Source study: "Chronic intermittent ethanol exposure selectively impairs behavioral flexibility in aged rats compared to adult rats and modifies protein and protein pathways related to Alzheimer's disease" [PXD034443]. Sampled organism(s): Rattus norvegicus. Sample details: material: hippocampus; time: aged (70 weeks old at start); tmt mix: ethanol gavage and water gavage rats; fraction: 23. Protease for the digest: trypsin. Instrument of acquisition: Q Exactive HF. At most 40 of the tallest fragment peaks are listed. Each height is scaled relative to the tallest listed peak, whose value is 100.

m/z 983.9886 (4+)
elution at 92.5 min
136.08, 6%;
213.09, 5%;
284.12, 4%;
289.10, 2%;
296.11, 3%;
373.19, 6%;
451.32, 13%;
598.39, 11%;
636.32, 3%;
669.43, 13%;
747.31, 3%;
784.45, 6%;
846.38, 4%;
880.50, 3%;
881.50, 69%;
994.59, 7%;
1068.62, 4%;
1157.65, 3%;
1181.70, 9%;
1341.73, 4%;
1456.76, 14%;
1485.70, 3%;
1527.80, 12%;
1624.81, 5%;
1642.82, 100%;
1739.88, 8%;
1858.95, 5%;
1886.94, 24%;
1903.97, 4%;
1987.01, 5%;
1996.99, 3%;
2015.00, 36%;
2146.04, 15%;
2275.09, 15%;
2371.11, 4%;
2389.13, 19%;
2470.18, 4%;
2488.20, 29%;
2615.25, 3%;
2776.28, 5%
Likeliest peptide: (tmtpro)-TDDK(tmtpro)IC(cam)DADPFQMENVQC(cam)YLPDAFK(tmtpro), 0.99
PTMs: a TMTpro tag on the N-terminus, a TMTpro tag on K4, carbamidomethylation on C6, carbamidomethylation on C18 and a TMTpro tag on K25 | Molecular formula: C154[13C]21H269N35[15N]6O54S3 | Precursor error: +0.0 ppm | Matched intensity: 96% | Backbone bonds with an ion: 21 of 24 | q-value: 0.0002 | From protein: Adhesion G protein-coupled receptor L1 (Adgrl1, O88917) | Residues: 66-90 | Protein's organism: Rattus norvegicus | Stretches of unproven order: T1-D3, Q17-C18
Fragment matches: 136.08 [immonium Y], 213.09 [DP internal], 284.12 [ADP internal], 289.10 [QC(cam) internal], 373.19 [PFQ internal], 451.32 [y1], 598.39 [y2], 636.32 [b3], 669.43 [y3], 747.31 [PFQMEN internal], 784.45 [y4], 881.50 [y5], 994.59 [y6], 1068.62 [b4], 1157.65 [y7], 1181.70 [b5], 1341.73 [b6], 1456.76 [b7], 1527.80 [b8], 1624.81 [b9-18], 1642.82 [b9], 1739.88 [b10], 1858.95 [a11], 1886.94 [b11], 1987.01 [a12], 1996.99 [b12-18], 2015.00 [b12], 2146.04 [b13], 2275.09 [b14], 2371.11 [b15-18], 2389.13 [b15], 2470.18 [b16-18], 2488.20 [b16], 2776.28 [b18]